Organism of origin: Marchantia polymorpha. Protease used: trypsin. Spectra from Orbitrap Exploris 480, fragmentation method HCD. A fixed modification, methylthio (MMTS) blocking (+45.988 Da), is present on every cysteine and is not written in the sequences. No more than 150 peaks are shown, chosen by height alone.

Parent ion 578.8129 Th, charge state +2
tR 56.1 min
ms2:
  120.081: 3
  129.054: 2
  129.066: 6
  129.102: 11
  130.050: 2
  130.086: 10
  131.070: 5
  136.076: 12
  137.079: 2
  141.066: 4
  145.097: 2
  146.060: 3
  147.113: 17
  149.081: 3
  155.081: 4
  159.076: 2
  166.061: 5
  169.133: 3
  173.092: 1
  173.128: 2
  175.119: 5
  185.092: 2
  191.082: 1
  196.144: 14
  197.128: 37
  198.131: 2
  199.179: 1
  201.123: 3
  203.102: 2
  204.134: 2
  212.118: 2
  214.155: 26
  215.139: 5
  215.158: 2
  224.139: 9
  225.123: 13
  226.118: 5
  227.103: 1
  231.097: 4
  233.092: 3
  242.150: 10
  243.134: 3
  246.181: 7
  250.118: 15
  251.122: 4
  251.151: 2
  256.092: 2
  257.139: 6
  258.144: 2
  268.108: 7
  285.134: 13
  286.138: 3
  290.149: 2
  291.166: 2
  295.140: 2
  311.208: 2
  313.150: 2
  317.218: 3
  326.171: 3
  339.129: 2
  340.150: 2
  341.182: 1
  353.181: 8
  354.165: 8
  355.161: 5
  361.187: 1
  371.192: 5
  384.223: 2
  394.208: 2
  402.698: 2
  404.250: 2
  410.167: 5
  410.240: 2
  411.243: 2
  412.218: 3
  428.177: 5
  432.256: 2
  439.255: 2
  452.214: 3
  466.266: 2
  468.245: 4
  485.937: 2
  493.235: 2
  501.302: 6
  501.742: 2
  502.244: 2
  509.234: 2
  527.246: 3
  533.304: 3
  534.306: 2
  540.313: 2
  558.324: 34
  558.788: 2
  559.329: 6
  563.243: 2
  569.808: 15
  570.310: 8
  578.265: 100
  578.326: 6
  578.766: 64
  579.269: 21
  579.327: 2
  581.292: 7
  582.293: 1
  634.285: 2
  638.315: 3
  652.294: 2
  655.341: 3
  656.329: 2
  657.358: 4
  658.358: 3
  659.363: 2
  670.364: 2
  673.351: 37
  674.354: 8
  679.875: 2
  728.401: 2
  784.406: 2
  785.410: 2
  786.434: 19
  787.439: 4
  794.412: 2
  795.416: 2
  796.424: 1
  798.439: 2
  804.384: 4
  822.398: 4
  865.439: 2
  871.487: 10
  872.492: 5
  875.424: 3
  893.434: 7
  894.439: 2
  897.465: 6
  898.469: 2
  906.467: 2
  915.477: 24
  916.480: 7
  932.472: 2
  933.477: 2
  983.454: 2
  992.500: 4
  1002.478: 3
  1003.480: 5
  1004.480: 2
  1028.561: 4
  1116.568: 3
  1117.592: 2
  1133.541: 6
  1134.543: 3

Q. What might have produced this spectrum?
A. QLEIDGPSAVK
P(correct): 0.99
Not ruled out: n/a

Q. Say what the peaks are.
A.
y1-H2O 129.102
y1-NH3 130.086
SA-H2O internal 141.066
y1 147.113
GP internal 155.081
SA internal 159.076
PS internal 185.092
a2 214.155
LE-CO internal 215.139
a2 M+1 215.158
b2-H2O 224.139
b2-NH3 225.123
b2 242.150
LE internal 243.134
y2 246.181
SAV internal 258.144
IDG internal 286.138
GPSA internal 313.150
y3 317.218
b3-H2O 353.181
b3-NH3 354.165
b3 371.192
y4 404.250
b4-H2O 466.266
y5 501.302
y6-H2O 540.313
y6 558.324
y6 M+1 559.329
precursor-H2O++ 569.808
precursor-H2O++ M+1 570.310
b5-H2O 581.292
b5-H2O M+1 582.293
b6-H2O 638.315
y7-H2O 655.341
b6 656.329
y7 673.351
y7 M+1 674.354
y8 786.434
y8 M+1 787.439
b8-H2O 822.398
b9-H2O 893.434
b9-H2O M+1 894.439
y9-H2O 897.465
y9-H2O M+1 898.469
y9 915.477
y9 M+1 916.480
b10-H2O 992.500
y10 1028.561

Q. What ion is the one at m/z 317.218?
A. m/z 317.218 = y3; the last 3 residues (AVK), charge 1+.